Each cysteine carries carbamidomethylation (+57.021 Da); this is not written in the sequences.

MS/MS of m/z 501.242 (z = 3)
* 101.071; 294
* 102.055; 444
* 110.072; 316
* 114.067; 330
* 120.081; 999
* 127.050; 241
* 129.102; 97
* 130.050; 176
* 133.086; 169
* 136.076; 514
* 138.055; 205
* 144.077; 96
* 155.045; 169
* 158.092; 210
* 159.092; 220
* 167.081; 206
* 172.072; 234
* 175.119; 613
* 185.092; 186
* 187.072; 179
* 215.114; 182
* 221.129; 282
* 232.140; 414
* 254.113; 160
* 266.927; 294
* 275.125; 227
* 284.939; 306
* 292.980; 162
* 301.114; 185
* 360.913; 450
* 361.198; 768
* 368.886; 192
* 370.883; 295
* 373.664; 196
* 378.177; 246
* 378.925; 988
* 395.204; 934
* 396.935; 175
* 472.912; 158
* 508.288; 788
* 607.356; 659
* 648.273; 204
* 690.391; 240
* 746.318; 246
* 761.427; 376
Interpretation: NGETFQAM[Oxidation]VLYGR
Chance of being right: 0.99
Formula: C65H100N18O21S | Monoisotopic mass: 1500.7031 Da | Explained intensity: 52% | Precursor neutral mass: 1500.704 Da
Fragment annotation: y1 (175.119); y2 (232.140); y3 (395.204); y4 (508.288); y5 (607.356); b2 (172.072); b3 (301.114); y1-NH3 (158.092); y2-NH3 (215.114); y3-NH3 (378.177); y6-CH4SO (690.391); y7-CH4SO (761.427); b2-NH3 (155.045); a2 (144.077); internal GE (187.072); immonium Q (101.071); immonium E (102.055); immonium F (120.081); immonium Y (136.076)

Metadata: Species sampled: Rattus norvegicus. The sample: method: nanoLC-MS/MS, data-dependent acquisition, label-free. Protease: trypsin.